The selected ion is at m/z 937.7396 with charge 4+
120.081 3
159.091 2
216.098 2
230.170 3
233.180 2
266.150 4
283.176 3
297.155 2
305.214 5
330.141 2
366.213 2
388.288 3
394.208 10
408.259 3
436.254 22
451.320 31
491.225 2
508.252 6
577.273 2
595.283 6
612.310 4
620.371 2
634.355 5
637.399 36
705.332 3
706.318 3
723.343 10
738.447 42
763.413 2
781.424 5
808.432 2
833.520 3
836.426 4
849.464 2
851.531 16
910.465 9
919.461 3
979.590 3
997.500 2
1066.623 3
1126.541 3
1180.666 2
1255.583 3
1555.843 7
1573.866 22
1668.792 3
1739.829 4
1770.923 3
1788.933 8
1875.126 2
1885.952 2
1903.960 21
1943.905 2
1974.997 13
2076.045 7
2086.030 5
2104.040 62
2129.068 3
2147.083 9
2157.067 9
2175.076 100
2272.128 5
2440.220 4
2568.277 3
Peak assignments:
ion	m/z
y1	451.320
y2	637.399
y3	738.447
y4	851.531
y5	979.590
y6	1066.623
y7	1180.666
y11	1573.866
b1	436.254
b3	634.355
b4	781.424
b5	910.465
b6	997.500
b7	1126.541
b8	1255.583
b10	1788.933
b11	1903.960
b12	1974.997
b13	2104.040
b14	2175.076
b15	2272.128
b17	2440.220
b18	2568.277
y2-NH3	620.371
y4-H2O	833.520
y11-H2O	1555.843
b4-H2O	763.413
b10-H2O	1770.923
b11-H2O	1885.952
b13-H2O	2086.030
b14-H2O	2157.067
a1	408.259
a13	2076.045
a14	2147.083
int. SQ	216.098
int. APP	266.150
int. PAQ	297.155
int. QNS	330.141
int. PPAQ	394.208
int. PPAQN	508.252
int. PPAQNS	595.283
imm. F	120.081
imm. W	159.091
tag ion	305.214
ID: (tmtpro)-MPTFESEETK(tmtpro)DAEAPPAQNSQLTWK(tmtpro)
Probability: 0.99
Modifications: a TMTpro tag on the N-terminus, a TMTpro tag on K10 and a TMTpro tag on K25; Molecular formula: C147[13C]21H262N34[15N]6O53S; Calculated mass: 3746.9283 Da; Precursor mass error: +0.3 ppm; Bonds covered: 21 of 24; Species: Rattus norvegicus; Measured neutral mass: 3746.929 Da; Order taken from the database: P2-T3, T9-K10, P16-A17

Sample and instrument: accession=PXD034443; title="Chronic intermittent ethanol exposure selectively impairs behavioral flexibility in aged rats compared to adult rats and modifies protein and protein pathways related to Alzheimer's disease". The sample was sourced from Rattus norvegicus. Sample details: material: hippocampus; time: aged (70 weeks old at start); tmt mix: ethanol gavage and water gavage rats; fraction: 1. Digestion: trypsin. Analysis was carried out on Q Exactive HF.